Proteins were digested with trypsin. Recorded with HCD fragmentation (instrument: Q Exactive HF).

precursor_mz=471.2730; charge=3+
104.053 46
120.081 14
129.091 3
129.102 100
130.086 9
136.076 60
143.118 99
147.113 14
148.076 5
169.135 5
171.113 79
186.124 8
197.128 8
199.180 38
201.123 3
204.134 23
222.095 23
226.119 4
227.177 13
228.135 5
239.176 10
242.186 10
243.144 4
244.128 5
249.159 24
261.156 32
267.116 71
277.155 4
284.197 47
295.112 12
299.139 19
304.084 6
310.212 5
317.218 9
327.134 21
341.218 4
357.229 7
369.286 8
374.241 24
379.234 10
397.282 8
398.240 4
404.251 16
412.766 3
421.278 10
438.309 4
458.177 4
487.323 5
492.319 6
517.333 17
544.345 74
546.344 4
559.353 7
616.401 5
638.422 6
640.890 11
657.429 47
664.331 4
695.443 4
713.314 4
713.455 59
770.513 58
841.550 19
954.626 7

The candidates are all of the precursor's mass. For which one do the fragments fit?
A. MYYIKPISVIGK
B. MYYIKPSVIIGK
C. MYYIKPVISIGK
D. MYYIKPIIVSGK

MYYIKPVISIGK, candidate C.

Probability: 99%
Explained peaks: 104.053 [imm. M] | 129.102 [y1-H2O] | 130.086 [y1-NH3] | 136.076 [imm. Y] | 147.113 [y1] | 186.124 [y2-H2O] | 204.134 [y2] | 267.116 [a2] | 295.112 [b2] | 310.212 [internal-PVI] | 317.218 [y3] | 357.229 [y7++] | 404.251 [y4] | 412.766 [y8-NH3++] | 421.278 [y8++] | 438.309 [internal-IKPV] | 458.177 [b3] | 517.333 [y5] | 559.353 [y10++] | 616.401 [y6] | 640.890 [y11++] | 695.443 [y7-H2O] | 713.455 [y7] | 841.550 [y8] | 954.626 [y9]